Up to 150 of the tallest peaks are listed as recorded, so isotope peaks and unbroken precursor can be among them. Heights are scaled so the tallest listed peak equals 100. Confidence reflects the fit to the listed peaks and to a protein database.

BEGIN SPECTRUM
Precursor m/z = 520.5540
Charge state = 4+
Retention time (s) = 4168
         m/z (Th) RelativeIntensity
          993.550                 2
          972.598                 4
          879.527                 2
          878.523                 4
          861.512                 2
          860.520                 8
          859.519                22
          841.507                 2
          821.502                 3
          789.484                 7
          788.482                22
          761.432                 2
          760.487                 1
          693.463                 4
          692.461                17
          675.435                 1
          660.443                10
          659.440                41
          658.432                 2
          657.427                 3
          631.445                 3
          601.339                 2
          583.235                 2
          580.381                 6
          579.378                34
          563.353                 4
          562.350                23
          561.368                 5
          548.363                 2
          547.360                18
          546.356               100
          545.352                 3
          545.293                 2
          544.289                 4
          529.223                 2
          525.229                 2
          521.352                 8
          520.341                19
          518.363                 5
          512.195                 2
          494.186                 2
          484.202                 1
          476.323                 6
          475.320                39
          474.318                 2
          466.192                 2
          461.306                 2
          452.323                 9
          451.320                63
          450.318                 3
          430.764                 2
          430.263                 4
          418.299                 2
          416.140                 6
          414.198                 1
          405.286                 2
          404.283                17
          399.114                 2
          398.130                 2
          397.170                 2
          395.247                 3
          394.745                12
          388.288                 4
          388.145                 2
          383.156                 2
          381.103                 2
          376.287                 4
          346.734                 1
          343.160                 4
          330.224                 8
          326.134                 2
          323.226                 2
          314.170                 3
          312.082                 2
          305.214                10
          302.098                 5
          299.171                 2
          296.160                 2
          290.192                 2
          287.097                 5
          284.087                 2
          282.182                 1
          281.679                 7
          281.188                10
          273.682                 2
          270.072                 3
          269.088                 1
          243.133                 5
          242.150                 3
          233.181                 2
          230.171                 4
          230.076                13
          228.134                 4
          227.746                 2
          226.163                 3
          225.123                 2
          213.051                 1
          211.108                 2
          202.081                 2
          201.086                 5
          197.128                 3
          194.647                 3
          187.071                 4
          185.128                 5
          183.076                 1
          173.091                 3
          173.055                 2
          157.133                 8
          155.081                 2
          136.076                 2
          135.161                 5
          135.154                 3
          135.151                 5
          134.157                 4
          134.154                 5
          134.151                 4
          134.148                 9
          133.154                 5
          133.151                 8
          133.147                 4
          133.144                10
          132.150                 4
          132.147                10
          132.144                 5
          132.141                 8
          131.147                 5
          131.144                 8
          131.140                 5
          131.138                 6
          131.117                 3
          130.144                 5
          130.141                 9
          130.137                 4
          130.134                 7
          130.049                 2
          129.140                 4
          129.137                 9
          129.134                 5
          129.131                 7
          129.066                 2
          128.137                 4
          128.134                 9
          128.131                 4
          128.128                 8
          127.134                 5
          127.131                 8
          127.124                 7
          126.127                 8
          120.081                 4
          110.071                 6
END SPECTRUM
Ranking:
1. [TMTpro]-VAAIEALNDGELQK[TMTpro] - near certain
Mass error: +0.0 ppm
Matched intensity: 83%
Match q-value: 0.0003
Precursor neutral mass: 2078.187 Da
Order not shown by the fragments: none
Fragment matches:
mz,ion
451.320,y1
226.163,y1++
579.378,y2
290.192,y2++
692.461,y3
346.734,y3++
821.502,y4
878.523,y5
993.550,y6
404.283,b1
475.320,b2
546.356,b3
659.440,b4
788.482,b5
859.519,b6
972.598,b7
561.368,y2-H2O
562.350,y2-NH3
281.679,y2-NH3++
675.435,y3-NH3
841.507,b6-H2O
376.287,a1
518.363,a3
631.445,a4
760.487,a5
157.133,int(AI-CO)
173.055,int(DG)
173.091,int(EA-CO)
183.076,int(EA-H2O)
185.128,int(AI)
187.071,int(GE)
201.086,int(EA)
202.081,int(ND-CO)
225.123,int(IE-H2O)
228.134,int(LN)
230.076,int(ND)
242.150,int(LQ)
243.133,int(IE)
284.087,int(DGE-H2O)
287.097,int(NDG)
296.160,int(AIE-H2O)
299.171,int(ALN)
302.098,int(DGE)
314.170,int(AIE)
343.160,int(LND)
414.198,int(ALND)
416.140,int(NDGE)
305.214,whole tag
126.127,reporter
127.124,reporter
127.131,reporter
127.134,reporter
128.128,reporter
128.131,reporter
128.134,reporter
128.137,reporter
129.131,reporter
129.134,reporter
129.137,reporter
129.140,reporter
130.134,reporter
130.137,reporter
130.141,reporter
130.144,reporter
131.138,reporter
131.140,reporter
131.144,reporter
131.147,reporter
132.141,reporter
132.144,reporter
132.147,reporter
132.150,reporter
133.144,reporter
133.147,reporter
133.151,reporter
133.154,reporter
134.148,reporter
134.151,reporter
134.154,reporter
134.157,reporter
135.151,reporter
135.154,reporter
135.161,reporter
282.182,y2-NH3++ isotope
405.286,b1 isotope
452.323,y1 isotope
476.323,b2 isotope
547.360,b3 isotope
548.363,b3 2nd isotope
563.353,y2-NH3 isotope
580.381,y2 isotope
660.443,b4 isotope
693.463,y3 isotope
789.484,b5 isotope
860.520,b6 isotope
879.527,y5 isotope

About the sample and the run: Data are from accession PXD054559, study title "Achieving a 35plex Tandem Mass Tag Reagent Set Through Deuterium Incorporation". Origin (species): Homo sapiens. Sample conditions: material: cells. Cleavage enzyme: trypsin. Tandem mass spectra were obtained by HCD.